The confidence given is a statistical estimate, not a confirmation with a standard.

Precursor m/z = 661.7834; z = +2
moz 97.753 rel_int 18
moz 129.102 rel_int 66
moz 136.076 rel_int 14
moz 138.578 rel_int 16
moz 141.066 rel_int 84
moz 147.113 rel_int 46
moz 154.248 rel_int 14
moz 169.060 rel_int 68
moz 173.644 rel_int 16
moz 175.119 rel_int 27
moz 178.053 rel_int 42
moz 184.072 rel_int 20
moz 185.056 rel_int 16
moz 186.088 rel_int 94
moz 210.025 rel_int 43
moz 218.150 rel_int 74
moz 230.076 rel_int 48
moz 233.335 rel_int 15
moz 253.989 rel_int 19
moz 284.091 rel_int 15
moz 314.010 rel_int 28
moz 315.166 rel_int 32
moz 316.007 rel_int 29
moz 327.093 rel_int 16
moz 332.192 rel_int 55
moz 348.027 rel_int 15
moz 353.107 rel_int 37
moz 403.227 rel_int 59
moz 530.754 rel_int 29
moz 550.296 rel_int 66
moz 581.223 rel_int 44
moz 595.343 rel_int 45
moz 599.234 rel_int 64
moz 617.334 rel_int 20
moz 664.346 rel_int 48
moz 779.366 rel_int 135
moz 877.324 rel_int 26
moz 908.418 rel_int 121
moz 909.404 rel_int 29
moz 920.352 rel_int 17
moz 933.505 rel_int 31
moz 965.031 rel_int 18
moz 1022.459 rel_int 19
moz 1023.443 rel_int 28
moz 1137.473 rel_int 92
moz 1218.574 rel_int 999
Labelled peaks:
y1 147.11
y2 218.15
y3 332.19
y4 403.23
y5 550.30
y6 664.35
y7 779.37
y8 908.42
y9 1022.46
y10 1137.47
b2 186.09
b8 920.35
y1-H2O 129.10
y3-NH3 315.17
b2-NH3 169.06
b3-NH3 284.09
What it could be:
  ANN(+0.98)NEDNFANAK (confidence 0.65)
  ANNN(+0.98)EDNFANAK (confidence 0.30)
Positional isomers that this scan does not fully resolve.
Taxon: Flavobacterium johnsoniae
Measured neutral mass: 1321.552 Da

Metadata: This sample is of Flavobacterium johnsoniae origin. Conditions of this sample: strain: CJ1827 (streptomycin-resistant derivative of ATCC 17061); material: cell lysate; medium: Casitone Yeast Extract (CYE); extract: anti-GFP co-immunoprecipitation after DSSO cross-linking. Protein digestion was performed with trypsin. Run on Q Exactive Plus. Charge deconvolution was applied to those fragments whose charge was readable.